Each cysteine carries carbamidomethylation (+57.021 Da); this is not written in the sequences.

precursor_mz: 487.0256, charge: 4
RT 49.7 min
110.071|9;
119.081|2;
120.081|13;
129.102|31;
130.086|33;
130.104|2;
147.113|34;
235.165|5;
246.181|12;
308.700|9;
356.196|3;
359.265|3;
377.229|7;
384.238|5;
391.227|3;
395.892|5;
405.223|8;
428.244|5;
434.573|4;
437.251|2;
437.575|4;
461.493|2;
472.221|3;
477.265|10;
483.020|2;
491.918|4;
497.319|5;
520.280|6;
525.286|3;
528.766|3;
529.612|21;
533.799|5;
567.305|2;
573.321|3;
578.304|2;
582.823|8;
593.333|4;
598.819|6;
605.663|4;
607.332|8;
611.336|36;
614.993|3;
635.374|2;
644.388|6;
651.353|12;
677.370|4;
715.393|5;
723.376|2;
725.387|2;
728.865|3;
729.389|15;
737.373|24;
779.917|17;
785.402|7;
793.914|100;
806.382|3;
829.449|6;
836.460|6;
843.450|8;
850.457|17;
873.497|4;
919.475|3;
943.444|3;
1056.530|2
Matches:
- INRIFHERFPFELVK, 50%
- INRIFHERFPFEIVK, 50%
Measured neutral mass: 1944.073 Da
Fragment annotation, taking the likeliest candidate:
110.071|9 <immonium H>;
119.081|2 <unknown>;
120.081|13 <immonium F>;
129.102|31 <y1-H2O>;
130.086|33 <y1-NH3>;
130.104|2 <y1-H2O iso1>;
147.113|34 <y1>;
235.165|5 <unknown>;
246.181|12 <y2>;
308.700|9 <unknown>;
356.196|3 <unknown>;
359.265|3 <y3>;
377.229|7 <unknown>;
384.238|5 <b3>;
391.227|3 <b6++>;
395.892|5 <unknown>;
405.223|8 <b9+++>;
428.244|5 <unknown>;
434.573|4 <y10+++>;
437.251|2 <unknown>;
437.575|4 <b10+++>;
461.493|2 <unknown>;
472.221|3 <unknown>;
477.265|10 <unknown>;
483.020|2 <unknown>;
491.918|4 <unknown>;
497.319|5 <b4>;
520.280|6 <unknown>;
525.286|3 <b8-NH3++>;
528.766|3 <unknown>;
529.612|21 <b12+++>;
533.799|5 <b8++>;
567.305|2 <b13+++>;
573.321|3 <y13+++>;
578.304|2 <unknown>;
582.823|8 <y9++>;
593.333|4 <unknown>;
598.819|6 <b9-NH3++>;
605.663|4 <unknown>;
607.332|8 <b9++>;
611.336|36 <y14+++>;
614.993|3 <unknown>;
635.374|2 <y5>;
644.388|6 <b5>;
651.353|12 <y10++>;
677.370|4 <unknown>;
715.393|5 <unknown>;
723.376|2 <unknown>;
725.387|2 <unknown>;
728.865|3 <unknown>;
729.389|15 <b11++>;
737.373|24 <unknown>;
779.917|17 <unknown>;
785.402|7 <b12-NH3++>;
793.914|100 <b12++>;
806.382|3 <unknown>;
829.449|6 <unknown>;
836.460|6 <unknown>;
843.450|8 <unknown>;
850.457|17 <b13++>;
873.497|4 <unknown>;
919.475|3 <unknown>;
943.444|3 <unknown>;
1056.530|2 <unknown>

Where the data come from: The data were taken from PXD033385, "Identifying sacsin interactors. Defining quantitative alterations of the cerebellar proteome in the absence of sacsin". Organisms in this study: Homo sapiens and Mus musculus. Experimental condition: strain: C57BL/6; material: cerebellum; genotype: wild type; extract: whole tissue lysate (8 M urea); method: Orbitrap Exploris 480. Digested with trypsin. Fragmentation type: HCD.